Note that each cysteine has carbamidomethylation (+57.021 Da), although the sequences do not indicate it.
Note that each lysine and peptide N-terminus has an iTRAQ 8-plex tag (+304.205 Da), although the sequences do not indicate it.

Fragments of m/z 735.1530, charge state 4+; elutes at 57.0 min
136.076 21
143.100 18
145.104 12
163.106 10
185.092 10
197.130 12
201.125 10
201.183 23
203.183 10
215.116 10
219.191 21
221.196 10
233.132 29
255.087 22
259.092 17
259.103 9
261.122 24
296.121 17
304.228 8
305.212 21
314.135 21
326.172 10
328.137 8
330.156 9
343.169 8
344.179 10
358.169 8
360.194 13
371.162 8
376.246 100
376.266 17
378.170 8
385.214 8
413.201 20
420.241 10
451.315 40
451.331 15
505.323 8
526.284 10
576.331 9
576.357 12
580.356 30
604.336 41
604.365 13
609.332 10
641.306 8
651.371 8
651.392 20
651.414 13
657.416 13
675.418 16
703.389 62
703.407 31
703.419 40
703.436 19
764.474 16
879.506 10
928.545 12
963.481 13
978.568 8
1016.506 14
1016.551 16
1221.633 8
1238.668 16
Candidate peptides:
1. APMVPSEVLTELQPYVDLAEK [0.99]
Modified residues: only the fixed ones
Formula: C119[13C]14H217N29[15N]2O40S
Error: -6.8 ppm
Share of listed intensity explained: 39%
Backbone bonds with an ion: 10 of 20
Order taken from the database: P2-M3, P5-Q13, P14-Y15
Labelled peaks: 136.076 immonium Y | 296.121 internal PSE-H2O | 305.212 whole tag | 314.135 internal PSE | 344.179 internal LTE | 376.246 b1 | 413.201 internal VPSE | 451.315 y1 | 526.284 internal PSEVL | 580.356 y2 | 604.336 b3 | 651.392 y3 | 703.407 b4 | 764.474 y4 | 879.506 y5 | 978.568 y6 | 1238.668 y8

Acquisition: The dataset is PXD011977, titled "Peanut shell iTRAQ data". This one is from Arachis hypogaea. Conditions of this sample: run type: fraction series; material: shell; extract: high-pH reversed-phase peptide fraction; itraq channels: mixed treatment conditions. Proteins were proteolysed with trypsin. Instrument for these spectra: TripleTOF 5600.